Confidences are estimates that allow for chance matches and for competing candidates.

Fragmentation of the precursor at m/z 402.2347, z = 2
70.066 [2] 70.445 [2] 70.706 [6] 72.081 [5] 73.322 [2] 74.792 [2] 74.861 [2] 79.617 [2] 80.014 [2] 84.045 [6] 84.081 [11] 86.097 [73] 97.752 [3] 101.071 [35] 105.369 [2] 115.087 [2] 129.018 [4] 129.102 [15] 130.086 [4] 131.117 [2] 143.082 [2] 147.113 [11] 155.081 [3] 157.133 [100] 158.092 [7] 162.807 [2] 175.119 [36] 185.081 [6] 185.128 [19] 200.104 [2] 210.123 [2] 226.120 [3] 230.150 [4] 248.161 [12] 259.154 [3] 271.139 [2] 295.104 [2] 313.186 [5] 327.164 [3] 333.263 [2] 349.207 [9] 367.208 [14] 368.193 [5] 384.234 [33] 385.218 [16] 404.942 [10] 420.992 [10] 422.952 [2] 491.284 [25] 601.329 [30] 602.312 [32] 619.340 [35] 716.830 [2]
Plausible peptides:
1. ALQAATTK (98%)
PTMs: none; Elemental formula: C34H62N10O12; Precursor mass error: -0.0 ppm; Matched intensity: 69%; Protein match: Tetratricopeptide repeat protein (BKM63_04500, A0A1J7BXW9); Position in protein: 705-712; Species: Flavobacterium johnsoniae; Precursor neutral mass: 802.455 Da
Annotation:
m/z 84.045: imm Q-NH3
m/z 84.081: imm K-NH3
m/z 86.097: imm L/I
m/z 101.071: imm Q
m/z 115.087: AA-CO internal
m/z 129.102: y1-H2O
m/z 130.086: y1-NH3
m/z 143.082: AA internal
m/z 147.113: y1
m/z 157.133: a2
m/z 185.128: b2
m/z 200.104: QA internal
m/z 230.150: y2-H2O
m/z 248.161: y2
m/z 271.139: QAA internal
m/z 313.186: b3
m/z 349.207: y3
m/z 491.284: y5
m/z 601.329: y6-H2O
m/z 602.312: y6-NH3
m/z 619.340: y6

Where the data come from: Sample organism: Flavobacterium johnsoniae. Protein cleavage by trypsin. Source instrument: Q Exactive Plus. Charge deconvolution was applied to those fragments whose charge was readable.